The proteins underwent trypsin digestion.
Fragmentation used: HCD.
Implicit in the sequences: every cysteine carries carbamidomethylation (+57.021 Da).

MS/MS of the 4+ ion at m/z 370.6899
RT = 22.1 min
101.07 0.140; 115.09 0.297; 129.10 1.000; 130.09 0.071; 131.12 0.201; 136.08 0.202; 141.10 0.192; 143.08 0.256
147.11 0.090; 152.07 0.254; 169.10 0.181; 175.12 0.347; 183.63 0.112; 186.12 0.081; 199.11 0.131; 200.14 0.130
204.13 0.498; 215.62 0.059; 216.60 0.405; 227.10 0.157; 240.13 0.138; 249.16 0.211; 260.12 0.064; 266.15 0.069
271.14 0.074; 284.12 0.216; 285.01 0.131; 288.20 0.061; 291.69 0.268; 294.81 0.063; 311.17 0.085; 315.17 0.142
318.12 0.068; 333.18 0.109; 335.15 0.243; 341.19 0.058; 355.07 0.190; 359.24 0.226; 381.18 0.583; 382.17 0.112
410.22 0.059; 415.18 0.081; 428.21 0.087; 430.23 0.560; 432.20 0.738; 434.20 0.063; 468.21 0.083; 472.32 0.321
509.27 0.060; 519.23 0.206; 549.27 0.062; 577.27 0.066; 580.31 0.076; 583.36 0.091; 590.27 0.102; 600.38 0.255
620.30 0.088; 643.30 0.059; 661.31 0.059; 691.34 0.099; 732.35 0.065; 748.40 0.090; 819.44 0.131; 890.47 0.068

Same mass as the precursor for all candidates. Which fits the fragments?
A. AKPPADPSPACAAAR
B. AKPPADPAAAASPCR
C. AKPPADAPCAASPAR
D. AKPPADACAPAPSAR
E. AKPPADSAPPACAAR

B, which is AKPPADPAAAASPCR.

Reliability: 99%
Marked peaks:
175.12 y1
200.14 b2
216.60 y3++
240.13 int(PAA)
260.12 y4++
266.15 int(PPA)
284.12 int(PAD)
311.17 int(PAAA)
318.12 y2-NH3
335.15 y2
381.18 int(PPAD)
410.22 b9++
415.18 y3-NH3
432.20 y3
519.23 y4
549.27 int(PPADPA)
580.31 b6
590.27 y5
643.30 y6-H2O
661.31 y6
732.35 y7
748.40 b8
819.44 b9
890.47 b10